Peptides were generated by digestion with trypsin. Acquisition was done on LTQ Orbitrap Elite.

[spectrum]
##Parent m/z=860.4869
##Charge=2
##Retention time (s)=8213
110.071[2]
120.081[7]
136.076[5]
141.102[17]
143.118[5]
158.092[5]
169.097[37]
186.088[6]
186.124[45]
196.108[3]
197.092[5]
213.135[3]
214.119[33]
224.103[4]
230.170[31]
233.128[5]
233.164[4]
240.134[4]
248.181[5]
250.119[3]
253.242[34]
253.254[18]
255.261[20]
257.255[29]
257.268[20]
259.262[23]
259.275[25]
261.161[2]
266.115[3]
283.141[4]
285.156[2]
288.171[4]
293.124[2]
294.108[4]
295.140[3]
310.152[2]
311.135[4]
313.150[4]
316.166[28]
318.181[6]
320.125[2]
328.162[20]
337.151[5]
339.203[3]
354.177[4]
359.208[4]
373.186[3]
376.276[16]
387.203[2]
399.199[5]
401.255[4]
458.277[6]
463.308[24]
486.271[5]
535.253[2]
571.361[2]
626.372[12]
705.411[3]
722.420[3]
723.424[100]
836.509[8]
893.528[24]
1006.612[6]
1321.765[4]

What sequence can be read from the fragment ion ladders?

The precursor is at m/z 860.4869, its charge is 2+, and its neutral mass is 1718.959 Da.

y series (read from the C-terminus; start 19.018, water plus a proton):
y1 376.276: +357.258 = K(+229.16)
y2 463.308: +87.032 = S
y3 626.372: +163.064 = Y
y4 723.424: +97.052 = P
y5 836.509: +113.085 = L/I
y6 893.528: +57.019 = G
y7 1006.612: +113.084 = L/I
y ion 1321.765: +315.153 = an unresolved gap
Spacing between the final y ion and MH+: 398.20 = an unresolved gap

The b series is read from the N-terminus and starts from a proton (1.007):
b2 214.119: +213.112 = a gap that could be G + R, or N + V
b3 328.162: +114.043 = N
b4 399.199: +71.037 = A

These singly charged ions give only part of the sequence: [213.112 Da]NA[315.153 Da]LGLPYSK[TMT6plex]. I and L are not distinguished.

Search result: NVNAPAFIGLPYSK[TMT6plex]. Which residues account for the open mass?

NV accounts for the 213.112 gap (calc. 213.111).
PAF accounts for the 315.153 gap (calc. 315.158).
The peptide's calculated mass is 1718.956 Da.

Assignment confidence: 99%
Assigned peaks: {"y4": 723.424, "a2": 186.124, "internal AP": 169.097, "b2": 214.119, "intact tag": 230.170, "internal PAF": 316.166, "y6": 893.528, "y2": 463.308, "b3": 328.162, "internal AP-CO": 141.102, "y1": 376.276, "y3": 626.372, "y5": 836.509, "F immonium": 120.081, "internal FIG": 318.181, "y7": 1006.612, "internal NA": 186.088, "internal NA-CO": 158.092, "internal PAFIG": 486.271, "b4": 399.199, "Y immonium": 136.076, "b2-NH3": 197.092, "b3-NH3": 311.135, "internal APA": 240.134, "internal NAP": 283.141, "internal NAPA": 354.177, "y10": 1321.765, "internal FI-CO": 233.164, "b2-H2O": 196.108, "y4-H2O": 705.411, "internal VNA": 285.156, "b3-H2O": 310.152, "internal FI": 261.161, "internal APAF": 387.203}